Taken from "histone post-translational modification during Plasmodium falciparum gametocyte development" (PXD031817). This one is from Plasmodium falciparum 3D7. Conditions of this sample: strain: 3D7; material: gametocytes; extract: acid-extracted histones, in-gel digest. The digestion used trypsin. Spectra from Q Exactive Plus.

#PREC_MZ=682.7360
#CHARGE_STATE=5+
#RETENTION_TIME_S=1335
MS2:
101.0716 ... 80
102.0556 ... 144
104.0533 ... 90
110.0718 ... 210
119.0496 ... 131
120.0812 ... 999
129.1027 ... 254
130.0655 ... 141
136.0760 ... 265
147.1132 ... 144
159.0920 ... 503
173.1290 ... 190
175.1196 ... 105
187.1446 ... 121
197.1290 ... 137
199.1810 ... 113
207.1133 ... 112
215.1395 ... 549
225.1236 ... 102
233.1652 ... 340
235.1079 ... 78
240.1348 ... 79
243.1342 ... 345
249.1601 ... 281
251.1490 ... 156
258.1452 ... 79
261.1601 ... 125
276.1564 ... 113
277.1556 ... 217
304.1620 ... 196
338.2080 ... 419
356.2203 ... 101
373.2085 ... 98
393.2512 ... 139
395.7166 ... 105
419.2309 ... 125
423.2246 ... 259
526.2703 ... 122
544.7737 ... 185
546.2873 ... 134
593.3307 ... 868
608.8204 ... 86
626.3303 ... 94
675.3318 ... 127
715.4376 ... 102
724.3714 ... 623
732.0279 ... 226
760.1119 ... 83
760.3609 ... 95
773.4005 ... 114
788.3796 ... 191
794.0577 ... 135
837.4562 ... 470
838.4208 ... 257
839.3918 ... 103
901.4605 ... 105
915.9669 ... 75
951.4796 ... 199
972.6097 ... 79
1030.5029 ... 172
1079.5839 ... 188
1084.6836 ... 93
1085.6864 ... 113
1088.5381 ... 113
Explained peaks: 175.1196 -> y1+, 304.1620 -> y2+, 546.2873 -> y4+, 675.3318 -> y5+, 951.4796 -> y7+, 1088.5381 -> y8+, 544.7737 -> y8++, 608.8204 -> y9++, 915.9669 -> y14++, 732.0279 -> y17+++, 794.0577 -> y18+++, 261.1601 -> b2+, 626.3303 -> b5+, 773.4005 -> b6+, 901.4605 -> b7+, 1030.5029 -> b8+, 233.1652 -> a2+, 101.0716 -> immonium Q, 102.0556 -> immonium E, 110.0718 -> immonium H, 120.0812 -> immonium F, 136.0760 -> immonium Y, 159.0920 -> immonium W
Likeliest peptide: FLLHDFQEWSFEKDELEKHLYELEER
P(correct): 0.99
Modified residues: none
Molecular formula: C158H225N37O48
Precursor mass error: +3.9 ppm
Intensity explained: 37%
Protein: Osmiophilic body protein G377 (PF3D7_1250100, Q8I4T3)
Position in protein: 1515-1540
Protein's organism: Plasmodium falciparum
Neutral mass: 3408.644 Da
Residues whose order the peaks leave open: F1-L2, L3-D5, S10-E12, K13-E17, L20-Y21, L23-E24